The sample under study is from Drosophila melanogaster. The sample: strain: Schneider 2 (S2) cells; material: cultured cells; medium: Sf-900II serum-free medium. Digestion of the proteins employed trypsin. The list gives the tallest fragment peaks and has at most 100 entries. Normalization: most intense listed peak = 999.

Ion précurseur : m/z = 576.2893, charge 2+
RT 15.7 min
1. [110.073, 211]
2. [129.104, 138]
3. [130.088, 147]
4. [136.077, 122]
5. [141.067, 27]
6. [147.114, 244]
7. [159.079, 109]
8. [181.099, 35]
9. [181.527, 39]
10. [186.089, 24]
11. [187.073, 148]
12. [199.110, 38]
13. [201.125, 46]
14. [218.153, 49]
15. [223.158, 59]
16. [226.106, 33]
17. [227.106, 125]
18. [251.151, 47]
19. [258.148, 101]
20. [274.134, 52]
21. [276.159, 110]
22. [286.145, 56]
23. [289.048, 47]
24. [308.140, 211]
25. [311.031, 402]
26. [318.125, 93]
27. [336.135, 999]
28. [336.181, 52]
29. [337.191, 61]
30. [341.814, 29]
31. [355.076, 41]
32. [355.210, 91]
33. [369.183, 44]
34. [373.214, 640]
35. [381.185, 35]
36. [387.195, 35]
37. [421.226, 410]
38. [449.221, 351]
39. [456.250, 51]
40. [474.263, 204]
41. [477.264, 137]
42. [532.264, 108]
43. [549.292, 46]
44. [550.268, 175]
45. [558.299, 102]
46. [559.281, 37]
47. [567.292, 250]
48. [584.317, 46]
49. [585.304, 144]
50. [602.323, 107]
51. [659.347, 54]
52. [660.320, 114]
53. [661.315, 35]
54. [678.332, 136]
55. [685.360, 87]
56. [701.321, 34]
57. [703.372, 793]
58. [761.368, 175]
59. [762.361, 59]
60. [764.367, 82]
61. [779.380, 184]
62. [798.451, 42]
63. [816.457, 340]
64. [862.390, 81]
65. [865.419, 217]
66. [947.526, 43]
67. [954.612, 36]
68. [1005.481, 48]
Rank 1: [Gln->pyro-Glu]-QSHITQTPEK (confidence 99%)
Precursor mass error: +1.9 ppm
Intensity explained: 73%
Cleavages seen: 8 of 9
Measured neutral mass: 1150.564 Da
Residues whose order the peaks leave open: Q1-S2
Assignments:
147.11 y1
276.16 y2
373.21 y3
474.26 y4
602.32 y5
703.37 y6
816.46 y7
477.26 y8^2
336.14 b3
449.22 b4
550.27 b5
678.33 b6
779.38 b7
1005.48 b9
129.10 y1-18
130.09 y1-17
258.15 y2-18
456.25 y4-18
584.32 y5-18
685.36 y6-18
798.45 y7-18
318.13 b3-18
532.26 b5-18
660.32 b6-18
761.37 b7-18
381.19 b7-18^2
308.14 a3
421.23 a4
567.29 p-18^2
181.10 int(TP-18)
199.11 int(TP)
227.11 int(PE)
110.07 immonium H